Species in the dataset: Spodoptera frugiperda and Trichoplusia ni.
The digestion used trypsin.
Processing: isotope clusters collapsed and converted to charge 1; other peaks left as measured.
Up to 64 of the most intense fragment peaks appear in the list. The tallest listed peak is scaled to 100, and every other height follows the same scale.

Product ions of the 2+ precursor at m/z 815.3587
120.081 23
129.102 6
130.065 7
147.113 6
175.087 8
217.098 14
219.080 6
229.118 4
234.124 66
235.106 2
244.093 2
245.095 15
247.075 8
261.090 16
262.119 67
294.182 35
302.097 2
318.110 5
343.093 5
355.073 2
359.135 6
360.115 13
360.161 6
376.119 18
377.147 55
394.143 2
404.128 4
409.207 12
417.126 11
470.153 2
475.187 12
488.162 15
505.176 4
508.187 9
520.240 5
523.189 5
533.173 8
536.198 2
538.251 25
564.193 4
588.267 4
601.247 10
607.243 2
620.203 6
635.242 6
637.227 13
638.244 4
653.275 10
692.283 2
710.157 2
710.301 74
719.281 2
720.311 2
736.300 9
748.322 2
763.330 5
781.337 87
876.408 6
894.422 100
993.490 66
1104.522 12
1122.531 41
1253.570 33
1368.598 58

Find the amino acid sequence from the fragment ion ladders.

Neutral precursor mass: 1628.703 Da, from m/z 815.3587 at charge 2+.

With water plus a proton (19.018) as the starting point, the y ladder from the C-terminus reads:
y1 147.113: +128.095 = K
y2 294.182: +147.069 = F
y3 409.207: +115.025 = D
y4 538.251: +129.044 = E
y5 653.275: +115.024 = D
y6 710.301: +57.026 = G
y7 781.337: +71.036 = A
y8 894.422: +113.085 = L/I
y9 993.490: +99.068 = V
y10 1122.531: +129.041 = E
y11 1253.570: +131.039 = M
y12 1368.598: +115.028 = D
MH+ - last y ion: 261.11 = possibly F + N (order not shown)

The b series goes from the N-terminus, and its starting value is a proton (1.007):
b2 262.119: +261.112 = possibly F + N (order not shown)
b3 377.147: +115.028 = D
b4 508.187: +131.040 = M
b5 637.227: +129.040 = E
b6 736.300: +99.073 = V

Result: <261.112>DMEVLAGDEDFK, incomplete where a mass is shown. Mass does not tell L from I, so L stands for either.

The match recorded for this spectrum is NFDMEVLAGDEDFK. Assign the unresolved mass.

261.112 = NF (calculated 261.111)
The whole peptide comes to 1628.703 Da, against 1628.703 measured.

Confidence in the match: 0.99
Interpreted peaks: 147.11: y1, 294.18: y2, 409.21: y3, 538.25: y4, 653.28: y5, 710.30: y6, 781.34: y7, 894.42: y8, 993.49: y9, 1122.53: y10, 1253.57: y11, 1368.60: y12, 262.12: b2, 377.15: b3, 508.19: b4, 637.23: b5, 736.30: b6, 129.10: y1-H2O, 520.24: y4-H2O, 692.28: y6-H2O, 763.33: y7-H2O, 876.41: y8-H2O, 1104.52: y10-H2O, 245.10: b2-NH3, 359.14: b3-H2O, 360.12: b3-NH3, 620.20: b5-NH3, 234.12: a2, 219.08: int DM-CO, 229.12: int EV, 244.09: int AGD, 247.08: int DM, 261.09: int ME, 302.10: int GDE, 360.16: int MEV, 376.12: int DME, 394.14: int FDM, 417.13: int GDED, 475.19: int DMEV, 523.19: int FDME, 120.08: imm F